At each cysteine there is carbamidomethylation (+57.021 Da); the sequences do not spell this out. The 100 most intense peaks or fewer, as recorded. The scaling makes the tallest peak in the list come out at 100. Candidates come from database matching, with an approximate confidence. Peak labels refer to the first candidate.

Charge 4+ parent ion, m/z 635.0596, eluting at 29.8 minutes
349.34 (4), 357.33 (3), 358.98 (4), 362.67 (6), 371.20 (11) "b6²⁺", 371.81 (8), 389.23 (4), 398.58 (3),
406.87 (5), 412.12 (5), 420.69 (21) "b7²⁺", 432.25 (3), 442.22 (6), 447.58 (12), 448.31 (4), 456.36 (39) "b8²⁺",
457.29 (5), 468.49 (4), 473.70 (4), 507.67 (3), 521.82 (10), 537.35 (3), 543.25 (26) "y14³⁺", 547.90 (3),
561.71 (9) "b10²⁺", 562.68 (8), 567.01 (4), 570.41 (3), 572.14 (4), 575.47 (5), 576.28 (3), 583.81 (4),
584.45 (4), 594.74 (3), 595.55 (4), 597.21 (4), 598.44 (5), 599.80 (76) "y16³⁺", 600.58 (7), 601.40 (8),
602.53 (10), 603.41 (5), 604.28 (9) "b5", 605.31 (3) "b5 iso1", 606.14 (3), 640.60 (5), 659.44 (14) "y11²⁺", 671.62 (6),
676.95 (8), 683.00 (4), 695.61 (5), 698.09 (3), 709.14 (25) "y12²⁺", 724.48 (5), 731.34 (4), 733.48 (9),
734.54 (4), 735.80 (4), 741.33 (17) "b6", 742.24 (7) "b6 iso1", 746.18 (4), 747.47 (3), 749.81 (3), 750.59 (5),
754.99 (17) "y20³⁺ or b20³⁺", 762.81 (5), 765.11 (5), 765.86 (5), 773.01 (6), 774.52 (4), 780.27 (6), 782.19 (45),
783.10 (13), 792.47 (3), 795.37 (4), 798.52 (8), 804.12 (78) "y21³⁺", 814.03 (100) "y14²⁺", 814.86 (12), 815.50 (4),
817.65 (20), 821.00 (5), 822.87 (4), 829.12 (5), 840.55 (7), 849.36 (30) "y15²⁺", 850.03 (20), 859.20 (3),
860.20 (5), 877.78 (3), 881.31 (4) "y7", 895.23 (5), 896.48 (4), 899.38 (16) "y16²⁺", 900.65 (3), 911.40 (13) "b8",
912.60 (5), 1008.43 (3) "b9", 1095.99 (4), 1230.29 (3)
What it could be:
  KFAQEHVAPLVSSM[Oxidation]DENSKM[Oxidation]EK (confidence 99%)
Modifications: oxidation on M14 and oxidation on M20 | Chemical formula: C107H173N29O38S2 | Theoretical neutral mass: 2536.1938 Da | Share of listed intensity explained: 53% | Protein's organism: Mus musculus | Order not fixed by the main ion series: F2-E5, S12-D15, E16-K22

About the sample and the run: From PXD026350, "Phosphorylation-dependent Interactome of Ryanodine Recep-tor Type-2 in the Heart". The biological source of the sample is Mus musculus. Recorded for this sample: material: heart ventricle lysate. The digesting enzyme was trypsin. Recorded with CID fragmentation (instrument: LTQ Orbitrap Discovery). Fragment tolerance: 0.5 m/z.